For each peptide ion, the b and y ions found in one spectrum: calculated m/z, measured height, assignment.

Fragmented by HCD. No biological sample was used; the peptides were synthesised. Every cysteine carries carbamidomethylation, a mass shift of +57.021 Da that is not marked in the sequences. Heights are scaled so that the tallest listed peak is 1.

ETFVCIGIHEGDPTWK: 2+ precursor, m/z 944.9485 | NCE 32
147.113   0.12 = y1+
231.098   0.10 = b2+
333.192   0.27 = y2+
378.166   0.31 = b3+
434.240   0.07 = y3+
477.234   0.11 = b4+
485.225   0.03 = y8++
531.293   1.00 = y4+
570.278   0.03 = y10++
626.820   0.03 = y11++
637.265   0.10 = b5+
646.320   0.03 = y5+
703.341   0.17 = y6+
706.835   0.12 = y12++
750.349   0.02 = b6+
756.369   0.10 = y13++
807.371   0.06 = b7+
829.903   0.08 = y14++
832.384   0.18 = y7+
920.455   0.04 = b8+
969.442   0.39 = y8+
1057.514   0.07 = b9+
1082.526   0.07 = y9+
1139.548   0.59 = y10+
1186.556   0.08 = b10+
1243.578   0.03 = b11+
1252.632   0.17 = y11+
1358.604   0.27 = b12+
1412.663   0.33 = y12+
1511.731   0.06 = y13+
1556.705   0.04 = b14+

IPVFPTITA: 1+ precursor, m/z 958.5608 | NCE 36
191.103   0.23 = y2+
211.144   1.00 = b2+
304.187   0.08 = y3+
310.213   0.56 = b3+
405.234   0.02 = y4+
457.281   0.44 = b4+
502.287   0.28 = y5+
554.334   0.03 = b5+
649.356   0.07 = y6+
655.381   0.07 = b6+

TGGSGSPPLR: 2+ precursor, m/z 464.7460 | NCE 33
159.076   0.43 = b2+
175.119   0.14 = y1+
216.098   0.22 = b3+
285.174   0.02 = y5++
288.203   0.02 = y2+
303.130   0.06 = b4+
357.201   0.01 = y7++
360.151   0.02 = b5+
385.256   0.11 = y3+
414.222   0.01 = y9++
447.183   0.02 = b6+
482.309   1.00 = y4+
569.341   0.25 = y5+
626.362   0.56 = y6+
713.394   0.29 = y7+
770.416   0.44 = y8+
827.437   0.25 = y9+

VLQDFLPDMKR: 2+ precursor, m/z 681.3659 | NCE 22
175.119   0.11 = y1+
213.160   0.19 = b2+
303.214   0.05 = y2+
341.218   0.17 = b3+
434.254   0.12 = y3+
456.245   0.18 = b4+
575.290   0.87 = y9++
603.314   0.14 = b5+
631.832   0.28 = y10++
646.334   1.00 = y5+
716.398   0.24 = b6+
759.418   0.32 = y6+
906.487   0.24 = y7+
1021.514   0.44 = y8+
1149.572   0.26 = y9+

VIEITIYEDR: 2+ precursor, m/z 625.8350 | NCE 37
175.119   0.51 = y1+
213.160   0.67 = b2+
290.146   0.23 = y2+
342.202   0.29 = b3+
398.695   0.01 = y6++
419.188   0.08 = y3+
455.286   0.02 = b4+
582.252   0.42 = y4+
695.336   0.30 = y5+
796.384   0.85 = y6+
909.468   0.52 = y7+
1038.510   1.00 = y8+
1151.594   0.08 = y9+

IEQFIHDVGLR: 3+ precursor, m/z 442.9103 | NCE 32
175.119   0.25 = y1+
243.134   0.20 = b2+
288.203   0.03 = y2+
345.224   0.26 = y3+
348.693   0.97 = y6++
405.235   0.18 = y7++
444.293   0.78 = y4+
478.769   0.19 = y8++
518.261   0.02 = b4+
542.799   0.05 = y9++
559.320   0.75 = y5+
607.320   0.12 = y10++
631.345   0.01 = b5+
696.379   1.00 = y6+
809.463   0.36 = y7+
956.531   0.21 = y8+
1039.521   0.01 = b9+

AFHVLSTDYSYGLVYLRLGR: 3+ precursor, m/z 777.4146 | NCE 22
175.119   0.03 = y1+
356.172   0.55 = b3+
455.240   0.53 = b4+
568.324   0.31 = b5+
655.356   0.08 = b6+
730.406   0.15 = y12++
787.920   0.12 = y13++
838.444   0.17 = y14++
871.431   0.08 = b8+
881.960   0.66 = y15++
915.459   0.04 = b16++
938.502   1.00 = y16++
988.036   0.58 = y17++
1056.565   0.09 = y18++

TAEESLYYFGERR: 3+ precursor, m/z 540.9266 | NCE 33
166.114   0.01 = y2++
173.092   0.41 = b2+
175.119   0.15 = y1+
302.135   0.05 = b3+
331.220   0.09 = y2+
332.680   0.02 = y5++
414.212   0.08 = y6++
460.263   0.01 = y3+
495.743   0.16 = y7++
517.284   0.02 = y4+
552.285   0.09 = y8++
595.801   0.35 = y9++
660.323   0.45 = y10++
664.353   0.04 = y5+
724.844   1.00 = y11++
760.362   0.29 = y12++
827.416   0.02 = y6+

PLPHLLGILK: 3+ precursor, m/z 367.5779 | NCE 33
147.113   1.00 = y1+
211.144   0.47 = b2+
223.132   0.44 = b4++
260.197   0.93 = y2+
279.674   0.17 = b5++
308.197   0.06 = b3+
336.216   0.06 = b6++
364.726   0.16 = b7++
373.281   0.06 = y3+
397.268   0.82 = y7++
430.302   0.52 = y4+
445.256   0.95 = b4+
445.795   0.45 = y8++
543.386   0.46 = y5+
558.340   0.18 = b5+
656.471   0.48 = y6+
728.445   0.44 = b7+
793.529   0.28 = y7+
841.529   0.09 = b8+

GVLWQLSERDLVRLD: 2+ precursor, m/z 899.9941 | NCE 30
270.181   0.18 = b3+
403.230   0.15 = y3+
443.759   0.11 = y7++
592.807   0.10 = b10++
615.382   0.55 = y5+
730.409   0.12 = y6+
765.407   0.13 = y12++
776.933   1.00 = b13++
833.475   0.43 = b14++
1184.606   0.64 = b10+

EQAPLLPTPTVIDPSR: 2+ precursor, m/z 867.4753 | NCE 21
258.108   0.04 = b2+
329.146   0.10 = b3+
359.204   0.08 = y3+
474.231   0.04 = y4+
493.269   0.06 = y9++
539.282   0.05 = b5+
541.796   0.01 = y10++
587.315   0.03 = y5+
598.338   0.02 = y11++
652.366   0.50 = b6+
703.406   0.42 = y13++
738.925   0.18 = y14++
749.419   0.01 = b7+
850.467   0.05 = b8+
884.484   0.07 = y8+
985.531   0.02 = y9+
1082.584   1.00 = y10+
1147.636   0.01 = b11+
1195.668   0.10 = y11+
1260.720   0.01 = b12+
1375.747   0.02 = b13+
1405.805   0.13 = y13+
1476.842   0.01 = y14+